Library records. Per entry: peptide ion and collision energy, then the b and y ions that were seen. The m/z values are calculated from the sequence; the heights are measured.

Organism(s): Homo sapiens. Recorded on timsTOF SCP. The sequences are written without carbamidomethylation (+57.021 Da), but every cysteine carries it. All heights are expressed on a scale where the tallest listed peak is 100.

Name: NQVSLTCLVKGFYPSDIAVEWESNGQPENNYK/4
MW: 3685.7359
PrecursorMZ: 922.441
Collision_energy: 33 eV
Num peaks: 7
538.26 100 y4
733.32 65 y12++
764.36 69 y6
1015.52 28 b9
1063.48 32 y9
1150.51 7 y10
1462.20 69 b26++

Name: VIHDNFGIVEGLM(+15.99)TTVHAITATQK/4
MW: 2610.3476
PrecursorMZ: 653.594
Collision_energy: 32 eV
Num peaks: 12
465.25 54 b4
562.79 67 b10++
579.29 64 b5
659.35 84 y12++
661.39 39 y6
726.36 65 b6
744.40 90 y14++
783.38 70 b7
808.92 100 y15++
858.45 86 y16++
869.48 90 y8
896.46 89 b8

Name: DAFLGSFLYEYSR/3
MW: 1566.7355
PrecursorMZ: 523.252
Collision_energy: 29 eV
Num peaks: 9
334.14 79 b3
425.21 100 y3
447.22 40 b4
554.26 74 y4
591.28 37 b6
717.32 72 y5
830.40 37 y6
977.47 80 y7
1121.53 18 y9

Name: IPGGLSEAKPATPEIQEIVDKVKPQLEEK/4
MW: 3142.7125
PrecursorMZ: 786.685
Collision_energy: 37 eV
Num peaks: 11
372.20 78 y6++
561.81 72 b12++
654.35 53 b7
656.88 100 y11++
713.42 94 y12++
725.38 72 b8
743.39 64 y6
853.48 13 b9
1011.56 83 y17++
1122.62 31 b12
1137.12 50 b22++

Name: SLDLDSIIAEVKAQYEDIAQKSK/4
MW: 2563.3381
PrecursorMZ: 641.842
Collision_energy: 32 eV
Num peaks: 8
316.15 100 b3
429.23 57 b4
561.34 37 y5
754.41 56 y13++
789.45 33 y7
854.45 37 y15++
910.99 92 y16++
1068.56 45 y19++

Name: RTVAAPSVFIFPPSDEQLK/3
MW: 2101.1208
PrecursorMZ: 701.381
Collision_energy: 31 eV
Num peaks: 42
250.15 2 b5++
260.20 2 y2
298.68 1 b6++
342.20 2 b7++
357.22 1 b3
388.26 1 y3
391.73 14 b8++
408.71 4 y7++
428.26 1 b4
457.23 63 y8++
465.26 34 b9++
499.30 9 b5
517.30 1 y4
521.81 34 b10++
530.77 19 y9++
587.31 2 y10++
595.34 8 b11++
596.35 2 b6
632.33 2 y5
643.87 5 b12++
660.85 5 y11++
683.38 7 b7
692.39 1 b13++
710.38 1 y12++
719.36 4 y6
753.90 1 y13++
782.45 35 b8
802.42 1 y14++
816.41 28 y7
857.94 1 b16++
913.46 100 y8
921.97 1 b17++
922.99 1 y17++
929.52 49 b9
973.52 1 y18++
978.51 1 b18++
1042.60 21 b10
1060.53 20 y9
1173.61 4 y10
1189.67 10 b11
1320.68 1 y11
1419.75 1 y12

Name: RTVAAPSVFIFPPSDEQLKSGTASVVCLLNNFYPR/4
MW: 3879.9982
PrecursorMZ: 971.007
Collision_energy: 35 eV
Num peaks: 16
272.17 57 y2
435.24 24 y3
465.26 77 b9++
521.81 83 b10++
582.30 18 y4
595.34 58 b11++
598.80 59 y9++
696.35 100 y5
782.45 26 b8
810.39 36 y6
899.45 53 y16++
923.47 33 y7
929.52 39 b9
1189.67 7 b11
1196.59 26 y9
1346.67 42 y24++

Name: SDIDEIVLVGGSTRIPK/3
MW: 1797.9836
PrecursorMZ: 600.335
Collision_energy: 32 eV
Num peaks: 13
408.24 100 y8++
431.18 48 b4
514.32 84 y10++
563.85 73 y11++
620.39 70 y12++
673.30 49 b6
684.91 74 y13++
758.45 10 y7
772.37 37 b7
815.47 25 y8
856.48 61 y16++
914.54 89 y9
1126.69 30 y11

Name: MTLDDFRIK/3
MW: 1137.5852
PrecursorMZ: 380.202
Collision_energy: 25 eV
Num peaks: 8
282.19 43 y4++
416.30 77 y3
453.76 34 y7++
504.28 43 y8++
563.37 100 y4
678.39 60 y5
793.42 75 y6
906.50 38 y7

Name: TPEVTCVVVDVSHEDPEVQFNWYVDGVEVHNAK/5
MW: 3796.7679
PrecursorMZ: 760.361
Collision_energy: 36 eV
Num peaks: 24
328.15 100 b3
332.19 95 y3
427.22 28 b4
427.23 59 y8++
469.25 77 y4
484.74 70 y9++
528.27 59 b5
568.32 77 y5
688.30 74 b6
697.36 51 y6
712.35 66 b13++
776.87 62 b14++
787.37 32 b7
796.43 34 y7
834.38 60 b15++
839.40 10 y14++
853.45 58 y8
886.43 31 b8
947.43 50 b17++
968.48 74 y9
985.50 23 b9
996.96 90 b18++
1067.55 33 y10
1100.53 32 b10